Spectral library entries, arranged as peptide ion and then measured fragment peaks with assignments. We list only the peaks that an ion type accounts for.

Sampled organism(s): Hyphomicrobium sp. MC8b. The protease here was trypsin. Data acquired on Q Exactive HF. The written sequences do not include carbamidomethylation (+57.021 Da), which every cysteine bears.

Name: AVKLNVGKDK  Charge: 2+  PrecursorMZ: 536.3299
[
84.081	386 (imm K-17)
86.097	22 (imm L/I)
101.107	24 (imm K)
129.102	999 (y(1)-18)
130.086	66 (y(1)-17)
143.118	373 (a(2))
147.113	74 (y(1))
171.113	53 (b(2))
244.129	42 (y(2)-18)
262.139	92 (y(2))
285.190	22 (internal VGK)
390.233	17 (y(3))
394.281	41 (b(4)-18)
399.235	13 (internal NVGK)
400.219	15 (internal VGKD)
412.291	58 (b(4))
429.246	16 (y(4)-18)
442.763	24 (y(8)-17^2)
447.255	145 (y(4))
451.280	78 (y(8)^2)
455.295	17 (internal VKLN)
546.326	83 (y(5))
642.357	15 (y(6)-18)
643.340	17 (y(6)-17)
660.366	173 (y(6))
755.442	38 (y(7)-18)
756.424	13 (y(7)-17)
773.455	253 (y(7))
901.550	140 (y(8))
]
Probability: 99%

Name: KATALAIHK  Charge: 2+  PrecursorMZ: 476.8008
[
84.081	999 (imm K-17)
86.097	61 (imm L/I)
101.108	34 (a(1))
110.072	331 (imm H)
129.102	633 (y(1)-18)
130.086	81 (y(1)-17)
147.113	107 (y(1))
182.129	21 (b(2)-18)
183.113	27 (b(2)-17)
200.140	29 (b(2))
266.162	77 (y(2)-18)
284.171	141 (y(2))
357.213	32 (internal ATAL)
468.294	23 (y(4))
]
Probability: 98%

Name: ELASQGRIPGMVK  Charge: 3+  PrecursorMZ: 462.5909
[
101.071	62 (imm Q)
102.055	138 (a(1))
104.053	250 (imm M)
112.088	61 (imm R-17)
129.102	883 (y(1)-18)
130.086	850 (y(1)-17)
147.113	999 (y(1))
215.139	815 (a(2))
225.122	72 (b(2)-18)
246.181	337 (y(2))
286.123	216 (internal PGM)
296.160	60 (b(3)-18)
493.280	136 (y(9)^2)
531.298	273 (y(5))
536.800	196 (y(10)^2)
572.315	177 (y(11)^2)
724.367	137 (b(7)-18)
857.495	200 (y(8))
]
Probability: 99%

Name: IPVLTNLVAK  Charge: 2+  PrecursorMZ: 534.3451
[
74.060	28 (imm T)
84.081	261 (imm K-17)
86.097	999 (imm L/I)
87.056	34 (imm N)
129.102	333 (y(1)-18)
130.086	127 (y(1)-17)
147.113	160 (y(1))
183.149	106 (a(2))
200.140	22 (y(2)-18)
201.123	36 (y(2)-17)
211.143	117 (b(2))
218.150	152 (y(2))
310.212	93 (b(3))
311.169	24 (internal LTN-18)
317.219	39 (y(3))
329.181	203 (internal LTN)
428.251	98 (internal VLTN)
442.264	93 (internal LTNL)
525.303	26 (internal PVLTN)
544.344	25 (y(5))
638.388	31 (b(6))
645.390	123 (y(6))
758.478	358 (y(7))
857.536	137 (y(8))
]
Probability: 99%

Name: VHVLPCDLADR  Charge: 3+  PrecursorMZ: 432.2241
[
110.072	168 (imm H)
112.087	75 (imm R-17)
133.043	178 (imm C(cam))
158.092	179 (y(1)-17)
175.119	734 (y(1))
185.165	164 (internal VL-28)
187.071	27 (internal AD)
201.123	118 (internal DL-28)
209.139	59 (a(2))
213.159	25 (internal VL)
229.118	66 (internal DL)
237.134	675 (b(2))
258.090	30 (internal PC)
273.118	96 (y(2)-17)
290.145	105 (y(2))
336.203	999 (b(3))
344.154	85 (y(3)-17)
350.218	25 (internal HVL)
361.183	466 (y(3))
373.117	92 (internal PCD)
421.292	65 (a(4))
449.287	380 (b(4))
474.266	282 (y(4))
589.293	233 (y(5))
749.320	50 (y(6))
]
Probability: 99%